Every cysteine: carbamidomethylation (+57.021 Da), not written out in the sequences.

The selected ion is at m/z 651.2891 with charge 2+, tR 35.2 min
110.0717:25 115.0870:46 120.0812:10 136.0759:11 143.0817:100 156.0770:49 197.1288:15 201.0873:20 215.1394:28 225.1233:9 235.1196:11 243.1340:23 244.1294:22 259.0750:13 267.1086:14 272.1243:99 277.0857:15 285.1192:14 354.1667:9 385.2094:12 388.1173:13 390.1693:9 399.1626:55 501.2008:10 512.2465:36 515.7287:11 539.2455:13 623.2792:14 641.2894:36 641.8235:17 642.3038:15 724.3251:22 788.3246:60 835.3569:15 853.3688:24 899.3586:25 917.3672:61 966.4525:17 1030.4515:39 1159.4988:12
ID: AAELEM(+15.99)ELNEH
Probability correct: 0.99
Mods: oxidation on M6
Formula: C53H84N14O22S
Theoretical neutral mass: 1300.5605 Da
Error: +2.4 ppm
Bond coverage: 9 of 10
Source protein: Prefoldin subunit 2 (PFDN2, Q9UHV9)
Protein positions: 44-54
Organism: Homo sapiens
Neutral mass: 1300.564 Da
Stretches of unproven order: none
Matched peaks:
mz,ion
110.07,imm. H
115.09,a2
143.08,b2
156.08,y1
201.09,internal AE
215.14,internal EL-CO
225.12,internal EL-H2O
243.13,internal EL
244.13,a3
259.08,internal EM(+15.99)-H2O
267.11,y2-H2O
272.12,b3
277.09,internal EM(+15.99)
285.12,y2
385.21,b4
390.17,internal LEM(+15.99)
399.16,y3
512.25,y4
515.73,y8^2
623.28,y5-H2O
641.29,y5
724.33,y6-CH4SO
788.32,y6
853.37,y7-CH4SO
899.36,y7-H2O
917.37,y7
966.45,y8-CH4SO
1030.45,y8
1159.50,y9

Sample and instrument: Sampled organism(s): Homo sapiens. Frag. method: HCD.